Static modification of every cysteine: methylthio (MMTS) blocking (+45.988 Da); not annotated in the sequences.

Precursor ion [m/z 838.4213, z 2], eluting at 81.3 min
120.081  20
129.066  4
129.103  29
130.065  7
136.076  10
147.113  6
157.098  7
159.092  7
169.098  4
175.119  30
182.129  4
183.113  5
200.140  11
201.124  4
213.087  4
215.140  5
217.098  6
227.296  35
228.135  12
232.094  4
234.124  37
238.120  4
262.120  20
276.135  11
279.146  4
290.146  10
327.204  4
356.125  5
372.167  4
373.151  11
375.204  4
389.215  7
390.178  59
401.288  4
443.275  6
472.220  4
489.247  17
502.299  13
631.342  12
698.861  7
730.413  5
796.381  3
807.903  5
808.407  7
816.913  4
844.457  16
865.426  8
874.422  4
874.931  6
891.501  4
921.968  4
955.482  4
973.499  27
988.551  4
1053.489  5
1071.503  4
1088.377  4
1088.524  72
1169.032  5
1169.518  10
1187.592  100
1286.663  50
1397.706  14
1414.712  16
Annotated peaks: 175.119 [y1]; 290.146 [y2]; 389.215 [y3]; 502.299 [y4]; 631.342 [y5]; 730.413 [y6]; 844.457 [y7]; 973.499 [y8]; 1088.524 [y9]; 1187.592 [y10]; 1286.663 [y11]; 1414.712 [y12]; 262.120 [b2]; 390.178 [b3]; 489.247 [b4]; 955.482 [y8-H2O]; 1071.503 [y9-NH3]; 1397.706 [y12-NH3]; 698.861 [y12-H2O++]; 372.167 [b3-H2O]; 373.151 [b3-NH3]; 472.220 [b4-NH3]; 234.124 [a2]; 200.140 [internal-QV-CO]; 228.135 [internal-QV]; 276.135 [internal-FQ]; 327.204 [internal-QVV]; 375.204 [internal-FQV]; 120.081 [imm. F]
Proposed peptide: NFQVVDENVELVDR (prob. 0.99)
Calculated mass: 1674.8213 Da; Error: +4.0 ppm; Intensity explained: 72%; Backbone bonds with an ion: 12 of 13; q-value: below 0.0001; Measured neutral mass: 1674.828 Da; Residues the ladder does not order: N1-F2

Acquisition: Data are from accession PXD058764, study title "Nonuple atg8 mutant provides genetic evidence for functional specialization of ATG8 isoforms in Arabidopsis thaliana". The biological source of the sample is Arabidopsis thaliana. Seedlings in ½ MS or nitrogen-free ½ MS overnight, 50 µM biotin 1 h; streptavidin pull-down, on-bead trypsin digestion; nanoLC C18 120 min gradient, Orbitrap Exploris 480 DDA with FAIMS (CV −45/−60/−75 V). Recorded for this sample: strain: Col-0; material: seedlings, 7-day-old; extract: streptavidin pull-down of biotinylated proteins, on-bead trypsin digest. Peptides were generated by digestion with trypsin. Note that the data were acquired on Orbitrap Exploris 480 with HCD fragmentation.